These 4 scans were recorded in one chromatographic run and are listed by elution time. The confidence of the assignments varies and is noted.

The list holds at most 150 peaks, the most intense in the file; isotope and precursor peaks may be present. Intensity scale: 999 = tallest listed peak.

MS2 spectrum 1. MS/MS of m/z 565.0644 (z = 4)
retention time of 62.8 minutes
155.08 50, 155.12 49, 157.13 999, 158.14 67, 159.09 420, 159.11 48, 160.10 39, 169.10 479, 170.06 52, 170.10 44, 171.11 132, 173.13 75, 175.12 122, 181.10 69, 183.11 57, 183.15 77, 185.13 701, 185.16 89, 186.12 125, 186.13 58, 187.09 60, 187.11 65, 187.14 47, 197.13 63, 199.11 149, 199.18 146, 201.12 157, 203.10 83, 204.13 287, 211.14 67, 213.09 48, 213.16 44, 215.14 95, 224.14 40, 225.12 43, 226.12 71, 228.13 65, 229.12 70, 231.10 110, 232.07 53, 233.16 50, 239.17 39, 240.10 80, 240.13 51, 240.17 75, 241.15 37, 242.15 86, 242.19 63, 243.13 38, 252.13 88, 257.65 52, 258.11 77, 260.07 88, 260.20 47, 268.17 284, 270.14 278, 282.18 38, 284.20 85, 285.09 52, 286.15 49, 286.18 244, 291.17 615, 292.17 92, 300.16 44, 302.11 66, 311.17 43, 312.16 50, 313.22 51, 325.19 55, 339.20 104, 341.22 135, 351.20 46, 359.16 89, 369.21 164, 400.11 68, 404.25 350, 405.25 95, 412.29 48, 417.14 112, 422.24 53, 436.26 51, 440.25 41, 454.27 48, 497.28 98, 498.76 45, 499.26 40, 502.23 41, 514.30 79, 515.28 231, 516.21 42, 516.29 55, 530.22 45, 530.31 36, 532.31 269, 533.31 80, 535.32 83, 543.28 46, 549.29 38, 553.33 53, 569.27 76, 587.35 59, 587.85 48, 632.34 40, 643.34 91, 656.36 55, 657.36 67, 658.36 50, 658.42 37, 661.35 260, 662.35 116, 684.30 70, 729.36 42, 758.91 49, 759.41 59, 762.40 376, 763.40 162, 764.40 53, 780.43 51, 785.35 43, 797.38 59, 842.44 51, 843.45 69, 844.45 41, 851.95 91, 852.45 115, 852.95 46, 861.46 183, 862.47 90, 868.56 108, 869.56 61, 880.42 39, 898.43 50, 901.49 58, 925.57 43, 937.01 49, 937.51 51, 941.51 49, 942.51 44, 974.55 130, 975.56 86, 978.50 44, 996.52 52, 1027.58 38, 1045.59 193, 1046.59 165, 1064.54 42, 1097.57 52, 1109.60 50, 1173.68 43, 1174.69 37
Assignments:
- y(2) +GK, 204.13
- y(3) +S, 291.17
- y(4) +L, 404.25
- y(5) +Q, 532.31
- y(6) +E, 661.35
- y(7) +T, 762.40
- y(8) +V, 861.46
- y(9) +L, 974.55
- y(10) +A, 1045.59
- y(11) +K, 1173.68
- y(11)^2, 587.35
- y(14)^2 +DDL, 758.91
- y(15)^2 +W, 851.95
- y(16)^2 +V, 901.49
- y(17)^2 +A, 937.01
- y(18)^3 +P, 657.36
- b(2) +AI, 185.13
- b(3) +T, 286.18
- b(5) +PA, 454.27
- b(6) +V, 553.33
- y(2)-H2O, 186.12
- y(2)-NH3, 187.11
- y(5)-H2O, 514.30
- y(5)-NH3, 515.28
- y(5)-H2O^2, 257.65
- y(6)-H2O, 643.34
- y(8)-H2O, 843.45
- y(10)-H2O, 1027.58
- b(3)-H2O, 268.17
- b(5)-H2O, 436.26
- b(6)-H2O, 535.32
- b(10)-H2O, 1064.54
- b(12)-H2O^2, 632.34
- a(2), 157.13
- PA internal, 169.10
- AV internal, 171.11
- VT-CO internal, 173.13
- TP-H2O internal, 181.10
- VT-H2O internal, 183.11
- LV-CO internal, 185.16
- IT-CO internal, 187.14
- IT-H2O internal, 197.13
- TP internal, 199.11
- VT internal, 201.12
- TE-CO internal, 203.10
- TE-H2O internal, 213.09
- LV internal, 213.16
- IT internal, 215.14
- DL internal, 229.12
- TE internal, 231.10
- EQ-H2O internal, 240.10
- QL internal, 242.15
- LK internal, 242.19
- TPA-H2O internal, 252.13
- EQ internal, 258.11
- TPA internal, 270.14
- ALV internal, 284.20
- VW internal, 286.15
- WD internal, 302.11
- LKA internal, 313.22
- TEQ internal, 359.16
- TPAV internal, 369.21
- KALV internal, 412.29
- WDD internal, 417.14
- VWDD internal, 516.21
- WDDL internal, 530.22
- PAVWD internal, 569.27
- PAVWDD internal, 684.30
- immonium W, 159.09
- a(2) isotope, 158.14
- immonium W isotope, 160.10
- PA internal isotope, 170.10
- b(2) isotope, 186.13
- y(3) isotope, 292.17
- y(4) isotope, 405.25
- y(5)-NH3 isotope, 516.29
- y(5) isotope, 533.31
- y(11)^2 isotope, 587.85
- y(6) isotope, 662.35
- y(14)^2 isotope, 759.41
- y(7) isotope, 763.40
- y(7) 2nd isotope, 764.40
- y(8)-H2O isotope, 844.45
- y(15)^2 isotope, 852.45
- y(8) isotope, 862.47
- y(17)^2 isotope, 937.51
- y(9) isotope, 975.56
- y(10) isotope, 1046.59
- y(11) isotope, 1174.69
ID: AITPAVWDDLKALVTEQLSGK selected as M+2
P(correct): 99%
Mods: none; Chemical formula: C102H167N25O32; Calculated mass: 2254.2209 Da; Cleavages seen: 16 of 20; Protein match: Phosphoenolpyruvate carboxykinase (ATP) (pckA, B6EGP7); Position in protein: 96-116; Organism: Aliivibrio salmonicida; Residues whose order the peaks leave open: A1-I2, D8-L10, G20-K21

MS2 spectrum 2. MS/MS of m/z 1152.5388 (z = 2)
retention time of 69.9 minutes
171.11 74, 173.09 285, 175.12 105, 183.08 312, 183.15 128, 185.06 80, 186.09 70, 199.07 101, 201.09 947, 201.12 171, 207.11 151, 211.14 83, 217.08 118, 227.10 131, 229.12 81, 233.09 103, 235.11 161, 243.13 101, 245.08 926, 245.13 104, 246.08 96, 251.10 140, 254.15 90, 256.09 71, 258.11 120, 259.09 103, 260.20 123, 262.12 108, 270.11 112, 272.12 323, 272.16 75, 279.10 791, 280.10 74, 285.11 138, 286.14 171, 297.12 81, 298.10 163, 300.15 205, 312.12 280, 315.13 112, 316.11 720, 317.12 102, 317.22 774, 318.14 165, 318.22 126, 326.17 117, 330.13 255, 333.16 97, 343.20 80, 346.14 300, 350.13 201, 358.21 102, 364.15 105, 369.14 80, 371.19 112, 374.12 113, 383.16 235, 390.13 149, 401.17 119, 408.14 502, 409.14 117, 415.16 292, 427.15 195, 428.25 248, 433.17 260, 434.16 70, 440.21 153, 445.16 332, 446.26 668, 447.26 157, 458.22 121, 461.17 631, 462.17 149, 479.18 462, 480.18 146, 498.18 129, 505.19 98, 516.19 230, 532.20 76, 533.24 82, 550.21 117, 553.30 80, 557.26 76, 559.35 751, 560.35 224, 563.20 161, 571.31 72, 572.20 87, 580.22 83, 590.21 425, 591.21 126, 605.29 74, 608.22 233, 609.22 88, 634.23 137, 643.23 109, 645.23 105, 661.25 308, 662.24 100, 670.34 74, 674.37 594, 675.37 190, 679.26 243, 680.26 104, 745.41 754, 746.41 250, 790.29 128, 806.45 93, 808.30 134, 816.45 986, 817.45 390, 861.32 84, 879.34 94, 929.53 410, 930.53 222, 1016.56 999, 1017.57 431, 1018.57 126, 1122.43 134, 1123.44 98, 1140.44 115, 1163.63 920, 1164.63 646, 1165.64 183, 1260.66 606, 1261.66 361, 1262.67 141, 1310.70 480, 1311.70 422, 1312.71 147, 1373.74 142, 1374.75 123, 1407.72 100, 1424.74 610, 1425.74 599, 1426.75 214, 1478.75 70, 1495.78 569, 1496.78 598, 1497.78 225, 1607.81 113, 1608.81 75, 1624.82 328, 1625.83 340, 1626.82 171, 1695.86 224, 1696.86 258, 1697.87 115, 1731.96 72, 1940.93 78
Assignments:
- y(2) +LK, 260.20
- y(3) +G, 317.22
- y(4) +E, 446.26
- y(5) +I, 559.35
- y(6) +D, 674.37
- y(7) +A, 745.41
- y(8) +A, 816.45
- y(9) +L, 929.53
- y(10) +S, 1016.56
- y(11) +F, 1163.63
- y(12) +F, 1310.70
- y(13) +N, 1424.74
- y(14) +A, 1495.78
- y(15) +E, 1624.82
- y(16) +A, 1695.86
- b(2) +EA, 201.09
- b(3) +Y, 364.15
- b(4) +D, 479.18
- b(5) +E, 608.22
- b(6) +A, 679.26
- b(7) +E, 808.30
- b(8) +A, 879.34
- b(10) +NF, 1140.44
- y(4)-H2O, 428.25
- y(13)-NH3, 1407.72
- y(14)-NH3, 1478.75
- y(15)-NH3, 1607.81
- b(2)-H2O, 183.08
- b(3)-H2O, 346.14
- b(4)-H2O, 461.17
- b(5)-H2O, 590.21
- b(6)-H2O, 661.25
- b(7)-H2O, 790.29
- b(8)-H2O, 861.32
- b(10)-H2O, 1122.43
- a(2), 173.09
- a(5), 580.22
- GL internal, 171.11
- AN internal, 186.09
- SL internal, 201.12
- AY-CO internal, 207.11
- DE-CO internal, 217.08
- DI internal, 229.12
- AY internal, 235.11
- IE internal, 243.13
- DE internal, 245.08
- YD-CO internal, 251.10
- SLA-H2O internal, 254.15
- AAD internal, 258.11
- NF internal, 262.12
- AEA internal, 272.12
- SLA internal, 272.16
- YD internal, 279.10
- EAN-H2O internal, 297.12
- DEA-H2O internal, 298.10
- ADI internal, 300.15
- EAE-H2O internal, 312.12
- EAN internal, 315.13
- DEA internal, 316.11
- EAE internal, 330.13
- ANF internal, 333.16
- SLAA internal, 343.20
- AYD internal, 350.13
- LAAD internal, 371.19
- YDE-H2O internal, 390.13
- EAEA internal, 401.17
- YDE internal, 408.14
- DEAE internal, 445.16
- DE internal isotope, 246.08
- YD internal isotope, 280.10
- DEA internal isotope, 317.12
- y(3) isotope, 318.22
- YDE internal isotope, 409.14
- y(4) isotope, 447.26
- b(4)-H2O isotope, 462.17
- b(4) isotope, 480.18
- y(5) isotope, 560.35
- b(5)-H2O isotope, 591.21
- b(5) isotope, 609.22
- b(6)-H2O isotope, 662.24
- y(6) isotope, 675.37
- b(6) isotope, 680.26
- y(7) isotope, 746.41
- y(8) isotope, 817.45
- y(9) isotope, 930.53
- y(10) isotope, 1017.57
- y(10) 2nd isotope, 1018.57
- b(10)-H2O isotope, 1123.44
- y(11) isotope, 1164.63
- y(11) 2nd isotope, 1165.64
- y(12) isotope, 1311.70
- y(12) 2nd isotope, 1312.71
- y(13) isotope, 1425.74
- y(13) 2nd isotope, 1426.75
- y(14) isotope, 1496.78
- y(14) 2nd isotope, 1497.78
- y(15)-NH3 isotope, 1608.81
- y(15) isotope, 1625.83
- y(15) 2nd isotope, 1626.82
- y(16) isotope, 1696.86
- y(16) 2nd isotope, 1697.87
ID: EAYDEAEANFFSLAADIEGLK selected as M+1
P(correct): 99%
Mods: none; Chemical formula: C103H151N23O37; Calculated mass: 2302.0641 Da; Cleavages seen: 18 of 20; Protein match: Multidrug transporter, HlyD family (VSAL_I0090, B6EP36); Position in protein: 138-158; Organism: Aliivibrio salmonicida; Residues whose order the peaks leave open: E1-A2, L20-K21

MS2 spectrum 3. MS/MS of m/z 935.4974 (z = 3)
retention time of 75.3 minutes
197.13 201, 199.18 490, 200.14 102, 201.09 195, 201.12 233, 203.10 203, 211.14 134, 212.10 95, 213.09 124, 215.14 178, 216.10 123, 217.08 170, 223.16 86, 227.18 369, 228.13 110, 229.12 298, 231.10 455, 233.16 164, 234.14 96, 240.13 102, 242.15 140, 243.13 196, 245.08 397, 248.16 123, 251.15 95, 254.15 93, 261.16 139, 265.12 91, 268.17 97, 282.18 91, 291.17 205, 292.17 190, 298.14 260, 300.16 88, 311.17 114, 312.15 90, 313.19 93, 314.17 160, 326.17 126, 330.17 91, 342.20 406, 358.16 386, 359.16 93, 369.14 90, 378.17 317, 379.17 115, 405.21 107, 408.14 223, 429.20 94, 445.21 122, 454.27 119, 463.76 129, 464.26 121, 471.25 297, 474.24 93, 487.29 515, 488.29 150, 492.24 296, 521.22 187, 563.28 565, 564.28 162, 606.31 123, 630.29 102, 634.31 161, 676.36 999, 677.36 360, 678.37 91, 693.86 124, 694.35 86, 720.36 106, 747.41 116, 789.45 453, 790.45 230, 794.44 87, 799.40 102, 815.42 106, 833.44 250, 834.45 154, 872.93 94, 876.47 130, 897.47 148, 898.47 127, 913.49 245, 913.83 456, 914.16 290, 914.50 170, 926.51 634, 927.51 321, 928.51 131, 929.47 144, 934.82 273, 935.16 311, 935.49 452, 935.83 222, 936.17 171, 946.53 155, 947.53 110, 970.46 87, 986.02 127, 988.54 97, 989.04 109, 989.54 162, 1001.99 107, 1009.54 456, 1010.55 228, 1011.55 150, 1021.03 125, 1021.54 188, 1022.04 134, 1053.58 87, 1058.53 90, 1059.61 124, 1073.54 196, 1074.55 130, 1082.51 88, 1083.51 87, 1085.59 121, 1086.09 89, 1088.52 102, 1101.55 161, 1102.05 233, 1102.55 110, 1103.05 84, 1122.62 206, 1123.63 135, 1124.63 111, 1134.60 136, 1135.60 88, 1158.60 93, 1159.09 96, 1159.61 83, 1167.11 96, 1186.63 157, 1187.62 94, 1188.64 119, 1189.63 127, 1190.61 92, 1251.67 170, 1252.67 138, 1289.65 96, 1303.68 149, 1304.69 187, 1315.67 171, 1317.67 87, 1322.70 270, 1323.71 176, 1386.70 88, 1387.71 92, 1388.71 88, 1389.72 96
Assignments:
- y(3) +TER, 405.21
- y(4) +S, 492.24
- y(5) +A, 563.28
- y(6) +L, 676.36
- y(7) +I, 789.45
- y(8) +H, 926.51
- y(8)^2, 463.76
- y(9) +M[+15.9949], 1073.54
- y(10) +L, 1186.63
- y(11) +E, 1315.67
- y(12) +A, 1386.70
- y(12)^2, 693.86
- y(18)^2, 1021.03
- b(2) +IL, 227.18
- b(3) +D, 342.20
- b(4) +E, 471.25
- b(5) +Y, 634.31
- b(7) +KA, 833.44
- b(8) +L, 946.53
- b(9) +L, 1059.61
- b(11) +DE, 1303.68
- y(9)-CH4SO, 1009.54
- y(10)-CH4SO, 1122.62
- y(11)-CH4SO, 1251.67
- y(12)-CH4SO, 1322.70
- y(18)-CH4SO^2, 989.04
- b(7)-H2O, 815.42
- a(2), 199.18
- a(5), 606.31
- p-CH4SO^3, 913.49
- p^3, 934.82
- EIA internal, 314.17
- LDE internal, 358.16
- DEY internal, 408.14
- DEIA internal, 429.20
- LDEY internal, 521.22
- LDE internal isotope, 359.16
- y(8)^2 isotope, 464.26
- y(5) isotope, 564.28
- y(6) isotope, 677.36
- y(6) 2nd isotope, 678.37
- y(12)^2 isotope, 694.35
- y(7) isotope, 790.45
- b(7) isotope, 834.45
- p-CH4SO^3 isotope, 913.83
- p-CH4SO^3 2nd isotope, 914.16
- p-CH4SO^3 3rd isotope, 914.50
- y(8) isotope, 927.51
- y(8) 2nd isotope, 928.51
- p^3 isotope, 935.16
- p^3 2nd isotope, 935.49
- p^3 3rd isotope, 935.83
- b(8) isotope, 947.53
- y(18)-CH4SO^2 isotope, 989.54
- y(9)-CH4SO isotope, 1010.55
- y(9)-CH4SO 2nd isotope, 1011.55
- y(18)^2 isotope, 1021.54
- y(18)^2 2nd isotope, 1022.04
- y(10)-CH4SO isotope, 1123.63
- y(10)-CH4SO 2nd isotope, 1124.63
- y(10) isotope, 1187.62
- y(11)-CH4SO isotope, 1252.67
- b(11) isotope, 1304.69
- y(12)-CH4SO isotope, 1323.71
- y(12) isotope, 1387.71
- y(12) 2nd isotope, 1388.71
- y(12) 3rd isotope, 1389.72
ID: ILDEYKALLDEIAELM[+15.9949]HILASTER selected as M+2
P(correct): 99%
Mods: oxidation on M16; Chemical formula: C124H204N30O41S; Calculated mass: 2801.4521 Da; Cleavages seen: 19 of 23; Protein match: DNA gyrase subunit A (gyrA, B6EN41); Position in protein: 479-502; Organism: Aliivibrio salmonicida; Residues whose order the peaks leave open: D10-E11, T22-R24

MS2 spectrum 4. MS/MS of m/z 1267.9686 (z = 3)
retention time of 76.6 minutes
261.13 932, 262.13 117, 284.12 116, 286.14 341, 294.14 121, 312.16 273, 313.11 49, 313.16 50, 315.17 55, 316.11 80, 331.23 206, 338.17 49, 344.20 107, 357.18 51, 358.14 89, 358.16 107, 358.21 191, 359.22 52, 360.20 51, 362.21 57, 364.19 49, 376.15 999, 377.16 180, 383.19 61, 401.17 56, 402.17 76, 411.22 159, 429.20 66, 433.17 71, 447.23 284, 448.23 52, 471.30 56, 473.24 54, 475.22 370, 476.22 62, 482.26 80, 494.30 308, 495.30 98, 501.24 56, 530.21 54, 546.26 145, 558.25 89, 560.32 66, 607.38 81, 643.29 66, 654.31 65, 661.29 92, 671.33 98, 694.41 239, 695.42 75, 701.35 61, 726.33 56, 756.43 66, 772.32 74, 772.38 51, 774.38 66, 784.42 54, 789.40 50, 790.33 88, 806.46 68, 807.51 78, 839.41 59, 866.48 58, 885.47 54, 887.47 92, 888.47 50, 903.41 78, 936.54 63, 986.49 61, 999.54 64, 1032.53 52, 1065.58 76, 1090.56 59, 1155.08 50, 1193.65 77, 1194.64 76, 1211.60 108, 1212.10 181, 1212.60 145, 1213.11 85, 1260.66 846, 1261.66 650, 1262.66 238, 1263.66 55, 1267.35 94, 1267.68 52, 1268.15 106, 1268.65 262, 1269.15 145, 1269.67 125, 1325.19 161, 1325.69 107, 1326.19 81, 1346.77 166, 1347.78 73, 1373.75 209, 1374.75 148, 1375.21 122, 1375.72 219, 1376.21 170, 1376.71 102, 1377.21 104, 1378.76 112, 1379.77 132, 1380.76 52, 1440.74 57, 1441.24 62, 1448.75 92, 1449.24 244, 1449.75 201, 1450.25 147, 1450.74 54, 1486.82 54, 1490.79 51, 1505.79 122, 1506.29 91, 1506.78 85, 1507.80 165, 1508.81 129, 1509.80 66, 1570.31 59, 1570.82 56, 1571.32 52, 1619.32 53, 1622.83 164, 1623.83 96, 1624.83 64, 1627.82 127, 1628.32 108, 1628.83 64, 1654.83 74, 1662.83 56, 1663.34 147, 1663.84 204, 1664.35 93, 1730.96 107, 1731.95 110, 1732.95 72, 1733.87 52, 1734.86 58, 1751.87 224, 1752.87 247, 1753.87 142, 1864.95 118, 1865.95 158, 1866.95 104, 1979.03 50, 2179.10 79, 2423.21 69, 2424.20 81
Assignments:
- y(3) +LAK, 331.23
- y(4) +Y, 494.30
- y(5) +L, 607.38
- y(6) +S, 694.41
- y(8) +EL, 936.54
- y(9) +E, 1065.58
- y(10) +Q, 1193.65
- y(12) +GK, 1378.76
- y(13) +E, 1507.80
- y(14) +D, 1622.83
- y(15) +E, 1751.87
- y(16) +I, 1864.95
- y(19) +SNL, 2179.10
- y(21)^2 +NE, 1211.60
- y(24)^2 +TLL, 1375.21
- y(25)^2 +F, 1448.75
- y(29)^2, 1662.83
- b(2) +M[+15.9949]L, 261.13
- b(3) +D, 376.15
- b(4) +V, 475.22
- b(5) +A, 546.26
- b(6) +D, 661.29
- b(7) +E, 790.33
- b(8) +L, 903.41
- y(15)-H2O, 1733.87
- b(3)-CH4SO, 312.16
- b(3)-H2O, 358.14
- b(4)-CH4SO, 411.22
- b(5)-CH4SO, 482.26
- b(7)-CH4SO, 726.33
- b(7)-H2O, 772.32
- b(8)-CH4SO, 839.41
- b(9)-CH4SO, 986.49
- a(4), 447.23
- DVA internal, 286.14
- SNL internal, 315.17
- ADE internal, 316.11
- LFT-H2O internal, 344.20
- LNE internal, 357.18
- DEL internal, 358.16
- LFT internal, 362.21
- SLY internal, 364.19
- DVAD internal, 401.17
- ADEL internal, 429.20
- b(2) isotope, 262.13
- b(3)-CH4SO isotope, 313.16
- b(3) isotope, 377.16
- a(4) isotope, 448.23
- b(4) isotope, 476.22
- y(4) isotope, 495.30
- y(6) isotope, 695.42
- y(10) isotope, 1194.64
- y(21)^2 isotope, 1212.10
- y(21)^2 2nd isotope, 1212.60
- y(21)^2 3rd isotope, 1213.11
- y(24)^2 isotope, 1375.72
- y(24)^2 2nd isotope, 1376.21
- y(24)^2 3rd isotope, 1376.71
- y(12) isotope, 1379.77
- y(12) 2nd isotope, 1380.76
- y(25)^2 isotope, 1449.24
- y(25)^2 2nd isotope, 1449.75
- y(25)^2 3rd isotope, 1450.25
- y(13) isotope, 1508.81
- y(13) 2nd isotope, 1509.80
- y(14) isotope, 1623.83
- y(14) 2nd isotope, 1624.83
- y(29)^2 isotope, 1663.34
- y(29)^2 2nd isotope, 1663.84
- y(29)^2 3rd isotope, 1664.35
- y(15)-H2O isotope, 1734.86
- y(15) isotope, 1752.87
- y(15) 2nd isotope, 1753.87
- y(16) isotope, 1865.95
- y(16) 2nd isotope, 1866.95
ID: M[+15.9949]LDVADELFTLLNESNLIEDEGKQEELSLYLAK selected as M+3
P(correct): 45%
Other contenders: M[+15.9949]LDVADELFTLLNESN[+0.9840]LIEDEGKQEELSLYLAK selected as M+2 (40%); M[+15.9949]LDVADELFTLLN[+0.9840]ESNLIEDEGKQEELSLYLAK selected as M+2 (10%)
Protein match: Multidrug DMT transporter permease (VSAL_I0676, B6EGE5); Position in protein: 31-63; Organism: Aliivibrio salmonicida

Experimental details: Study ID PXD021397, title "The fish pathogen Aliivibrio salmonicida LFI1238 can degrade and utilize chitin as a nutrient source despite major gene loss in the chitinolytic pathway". The origin of the sample is Aliivibrio salmonicida LFI1238. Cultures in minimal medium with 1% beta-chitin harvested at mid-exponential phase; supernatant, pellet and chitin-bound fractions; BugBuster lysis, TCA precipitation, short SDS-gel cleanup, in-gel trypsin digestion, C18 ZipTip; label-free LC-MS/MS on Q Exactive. Proteolysis was carried out with trypsin. Fragmentation: HCD; instrument: Q Exactive.